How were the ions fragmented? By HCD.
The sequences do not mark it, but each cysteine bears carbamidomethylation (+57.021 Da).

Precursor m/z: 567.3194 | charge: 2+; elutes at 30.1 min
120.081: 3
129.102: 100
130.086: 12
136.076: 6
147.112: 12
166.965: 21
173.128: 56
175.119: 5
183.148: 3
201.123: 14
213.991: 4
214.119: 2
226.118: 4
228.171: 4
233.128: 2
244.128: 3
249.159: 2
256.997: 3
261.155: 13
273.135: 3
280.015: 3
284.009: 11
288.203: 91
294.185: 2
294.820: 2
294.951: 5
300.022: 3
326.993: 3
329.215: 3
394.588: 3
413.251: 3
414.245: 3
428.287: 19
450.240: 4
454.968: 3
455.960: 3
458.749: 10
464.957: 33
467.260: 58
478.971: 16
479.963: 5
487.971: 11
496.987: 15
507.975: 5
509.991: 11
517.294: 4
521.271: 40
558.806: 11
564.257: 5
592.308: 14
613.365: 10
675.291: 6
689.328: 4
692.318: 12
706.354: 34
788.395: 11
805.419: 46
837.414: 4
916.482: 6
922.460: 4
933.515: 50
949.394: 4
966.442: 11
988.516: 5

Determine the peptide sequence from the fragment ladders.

With m/z 567.3194 and charge 2+, the precursor has a neutral mass of 1132.624 Da.

y series (read from the C-terminus; start 19.018, water plus a proton):
y1 147.112: +128.094 = K
y2 261.155: +114.043 = N
y4 521.271: +260.116 = a gap consistent with L/I + M(+15.99), or P + Y
y5 592.308: +71.037 = A
y6 706.354: +114.046 = N
y7 805.419: +99.065 = V
y8 933.515: +128.096 = K
Step from the final y ion to the whole peptide (MH+): 200.12 = a gap consistent with L/I + S, or T + V

Start at 1.007 (a proton) and follow the b series from the N-terminus:
b2 201.123: +200.116 = a gap consistent with L/I + S, or T + V
b3 329.215: +128.092 = K
b4 428.287: +99.072 = V
b6 613.365: +185.078 = a gap consistent with A + N, or G + Q

Partial sequence: [200.116]KVNA[260.116]NK.

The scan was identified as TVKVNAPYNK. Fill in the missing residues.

200.116: TV, 200.116 by calculation
260.116: PY, 260.116 by calculation
Total: 1132.624 Da calculated, 1132.624 Da from the precursor.

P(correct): 99%
Fragment annotation: y1-H2O+ 129.102, y1-NH3+ 130.086, imm. Y 136.076, y1+ 147.112, a2+ 173.128, b2+ 201.123, internal VN 214.119, internal VK 228.171, y2-NH3+ 244.128, y2+ 261.155, b3+ 329.215, internal KVNA 413.251, b4+ 428.287, y8-NH3++ 458.749, y8++ 467.260, y4+ 521.271, precursor-NH3++ 558.806, y5+ 592.308, b6+ 613.365, y6-NH3+ 689.328, y6+ 706.354, y7-NH3+ 788.395, y7+ 805.419, y8-NH3+ 916.482, y8+ 933.515